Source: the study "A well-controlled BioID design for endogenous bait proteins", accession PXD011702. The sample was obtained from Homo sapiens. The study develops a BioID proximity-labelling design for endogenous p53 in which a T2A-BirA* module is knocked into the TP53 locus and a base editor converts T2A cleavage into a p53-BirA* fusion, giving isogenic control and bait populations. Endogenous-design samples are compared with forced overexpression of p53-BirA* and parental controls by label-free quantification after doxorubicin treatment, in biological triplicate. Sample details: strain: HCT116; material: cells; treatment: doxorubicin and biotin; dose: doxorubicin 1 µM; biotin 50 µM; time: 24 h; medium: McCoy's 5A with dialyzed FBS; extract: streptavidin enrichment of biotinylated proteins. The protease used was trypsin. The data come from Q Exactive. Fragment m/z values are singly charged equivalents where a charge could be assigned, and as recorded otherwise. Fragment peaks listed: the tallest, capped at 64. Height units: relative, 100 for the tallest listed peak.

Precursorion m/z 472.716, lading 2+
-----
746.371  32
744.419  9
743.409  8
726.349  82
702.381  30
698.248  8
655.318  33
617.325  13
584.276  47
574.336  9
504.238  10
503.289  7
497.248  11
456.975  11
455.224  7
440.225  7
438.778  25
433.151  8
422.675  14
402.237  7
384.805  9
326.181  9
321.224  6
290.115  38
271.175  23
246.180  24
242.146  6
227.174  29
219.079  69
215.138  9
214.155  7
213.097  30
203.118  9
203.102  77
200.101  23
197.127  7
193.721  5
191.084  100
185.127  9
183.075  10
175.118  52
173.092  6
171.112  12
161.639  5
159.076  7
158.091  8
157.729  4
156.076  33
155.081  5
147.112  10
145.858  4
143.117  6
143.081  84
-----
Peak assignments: int. AA at 143.081 | int. LG-CO at 143.117 | y1 at 156.076 | int. AS at 159.076 | int. LG at 171.112 | a2 at 191.084 | y2 at 213.097 | b2 at 219.079 | b3 at 290.115 | y3 at 326.181 | y4 at 440.225 | y5 at 497.248 | y6 at 584.276 | y7 at 655.318 | y8 at 726.349
Best match: SMAASGNLGH
How sure: very high
Modified residues: none | Backbone bonds with an ion: 8 of 9 | Protein: Cytochrome b-c1 complex subunit 2, mitochondrial (UQCRC2, P22695) | Location: 437-446 | Peptide ends: one end was not made by the enzyme